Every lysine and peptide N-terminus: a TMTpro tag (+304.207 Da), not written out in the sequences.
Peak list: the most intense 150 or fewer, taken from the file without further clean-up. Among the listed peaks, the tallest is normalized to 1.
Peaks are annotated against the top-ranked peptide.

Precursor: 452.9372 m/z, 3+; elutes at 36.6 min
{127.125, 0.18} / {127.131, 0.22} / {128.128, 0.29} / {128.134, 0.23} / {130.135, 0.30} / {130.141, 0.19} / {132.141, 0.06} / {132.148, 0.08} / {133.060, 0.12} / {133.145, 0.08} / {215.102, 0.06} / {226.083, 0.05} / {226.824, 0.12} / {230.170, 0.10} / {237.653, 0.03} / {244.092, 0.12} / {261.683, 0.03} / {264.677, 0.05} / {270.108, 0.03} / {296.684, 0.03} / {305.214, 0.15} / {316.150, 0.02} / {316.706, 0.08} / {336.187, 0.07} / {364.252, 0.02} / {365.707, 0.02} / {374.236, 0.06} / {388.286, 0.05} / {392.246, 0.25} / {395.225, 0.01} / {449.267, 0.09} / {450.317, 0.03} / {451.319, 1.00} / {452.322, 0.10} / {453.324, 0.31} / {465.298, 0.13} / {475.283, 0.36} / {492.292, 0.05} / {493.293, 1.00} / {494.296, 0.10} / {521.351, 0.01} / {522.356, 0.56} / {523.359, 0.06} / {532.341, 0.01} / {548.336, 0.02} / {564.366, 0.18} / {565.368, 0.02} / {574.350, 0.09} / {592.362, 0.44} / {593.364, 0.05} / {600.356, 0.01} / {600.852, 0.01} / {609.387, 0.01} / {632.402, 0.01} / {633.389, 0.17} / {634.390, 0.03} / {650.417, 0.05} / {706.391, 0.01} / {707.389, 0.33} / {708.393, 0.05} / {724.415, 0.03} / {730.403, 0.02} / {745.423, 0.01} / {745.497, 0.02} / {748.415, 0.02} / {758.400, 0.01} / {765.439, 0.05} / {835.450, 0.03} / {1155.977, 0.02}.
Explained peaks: reporter ion 127.13; reporter ion 127.13; reporter ion 128.13; reporter ion 128.13; reporter ion 130.14; reporter ion 130.14; reporter ion 132.14; reporter ion 132.15; reporter ion 133.15; internal-VD 215.10; internal-DQ 244.09; y2++ 261.68; tag ion 305.21; internal-TVD 316.15; a1+ 364.25; b1+ 392.25; y1+ 451.32; y1+ iso1 452.32; a2+ 465.30; b2-H2O+ 475.28; b2+ 493.29; b2+ iso1 494.30; y2+ 522.36; y2+ iso1 523.36; a3+ 564.37; a3+ iso1 565.37; b3-H2O+ 574.35; b3+ 592.36; b3+ iso1 593.36; y3-H2O+ 632.40; y3-NH3+ 633.39; y3-NH3+ iso1 634.39; y3+ 650.42; b4+ 707.39; b4+ iso1 708.39; y4-NH3+ 748.42; y4+ 765.44; b5+ 835.45
Peptide: STVDQAK
Reliability: 0.99
Mods: only the fixed ones; Molecular formula: C46[13C]14H103N11[15N]4O19; Theoretical neutral mass: 1355.7906 Da; Precursor mass error: -0.6 ppm; Matched intensity: 82%; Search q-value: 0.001; From protein: Uncharacterized protein (Bd0401, Q6MQQ9); Position in protein: 685-691; Species: Bdellovibrio bacteriovorus; Observed mass: 1355.790 Da

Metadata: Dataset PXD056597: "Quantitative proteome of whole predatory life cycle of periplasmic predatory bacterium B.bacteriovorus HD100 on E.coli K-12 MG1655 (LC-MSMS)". Sample species: Bdellovibrio bacteriovorus HD100. Experimental condition: strain: HD100 and K-12 MG1655; material: cell pellet; genotype: wild type; medium: Ca/HEPES buffer. Digestion protease: trypsin. Instrument = Orbitrap Fusion Lumos.